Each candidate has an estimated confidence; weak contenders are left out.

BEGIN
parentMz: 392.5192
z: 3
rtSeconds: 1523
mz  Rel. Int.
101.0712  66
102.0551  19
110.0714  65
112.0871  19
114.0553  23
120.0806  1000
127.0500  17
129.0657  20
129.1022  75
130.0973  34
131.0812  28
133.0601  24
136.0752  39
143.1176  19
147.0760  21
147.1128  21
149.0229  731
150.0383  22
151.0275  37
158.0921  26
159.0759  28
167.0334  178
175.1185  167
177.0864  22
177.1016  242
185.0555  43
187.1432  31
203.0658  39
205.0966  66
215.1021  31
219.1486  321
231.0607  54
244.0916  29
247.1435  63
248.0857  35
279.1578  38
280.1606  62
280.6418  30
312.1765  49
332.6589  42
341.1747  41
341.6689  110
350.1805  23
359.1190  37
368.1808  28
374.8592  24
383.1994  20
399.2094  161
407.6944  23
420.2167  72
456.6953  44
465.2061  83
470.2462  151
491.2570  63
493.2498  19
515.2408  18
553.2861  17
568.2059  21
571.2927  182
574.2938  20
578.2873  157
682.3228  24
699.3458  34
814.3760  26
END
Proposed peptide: unassigned

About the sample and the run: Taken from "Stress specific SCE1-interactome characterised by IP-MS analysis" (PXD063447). Sample species: Arabidopsis thaliana. Stress-specific interactors of the SUMO E2 enzyme SCE1 were studied by anti-GFP immunoprecipitation from Arabidopsis root cultures under control, salt, mannitol and flg22 treatments. Root lines expressing GFP-tagged VAM3 or SHR served as negative controls for non-specific binding. Digested with trypsin. Instrument: Q Exactive.